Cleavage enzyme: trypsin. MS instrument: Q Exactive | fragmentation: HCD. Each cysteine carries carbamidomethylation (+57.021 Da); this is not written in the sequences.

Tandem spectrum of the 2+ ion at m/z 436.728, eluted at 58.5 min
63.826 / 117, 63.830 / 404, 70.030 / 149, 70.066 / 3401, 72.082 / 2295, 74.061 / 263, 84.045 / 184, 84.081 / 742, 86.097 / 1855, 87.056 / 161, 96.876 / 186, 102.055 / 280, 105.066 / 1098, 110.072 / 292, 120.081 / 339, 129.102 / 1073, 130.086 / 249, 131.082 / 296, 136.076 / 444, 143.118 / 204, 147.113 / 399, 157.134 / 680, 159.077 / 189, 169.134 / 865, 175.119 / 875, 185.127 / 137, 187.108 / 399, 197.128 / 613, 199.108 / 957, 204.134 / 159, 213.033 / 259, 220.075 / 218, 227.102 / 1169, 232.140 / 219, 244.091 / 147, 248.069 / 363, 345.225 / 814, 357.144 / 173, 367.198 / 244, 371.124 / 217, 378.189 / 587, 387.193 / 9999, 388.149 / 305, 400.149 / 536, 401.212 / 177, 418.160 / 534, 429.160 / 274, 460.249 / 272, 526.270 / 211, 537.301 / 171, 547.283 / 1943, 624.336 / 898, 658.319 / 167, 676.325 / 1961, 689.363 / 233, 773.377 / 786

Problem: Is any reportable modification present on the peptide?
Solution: Modifications to report: none.

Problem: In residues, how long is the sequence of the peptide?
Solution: 8 residues long.

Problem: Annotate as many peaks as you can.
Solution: y_1 +R = 175.119 | y_2 +G = 232.140 | y_3 +I = 345.225 | y_4 +D = 460.249 | y_5 +S = 547.283 | y_6 +E = 676.325 | y_7 +P = 773.377 | y_7^2 = 387.193 | b_2 +VP = 197.128 | y_6-H2O = 658.319 | y_7-H2O^2 = 378.189 | a_2 = 169.134 | internal-PE-CO = 199.108 | internal-PE = 227.102 | internal-PESD = 429.160 | immonium P = 70.066 | immonium V = 72.082 | immonium E-H2O = 84.045 | immonium L/I = 86.097 | immonium E = 102.055

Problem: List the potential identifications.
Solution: VPESDIGR (near certain)

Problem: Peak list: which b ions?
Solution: b2.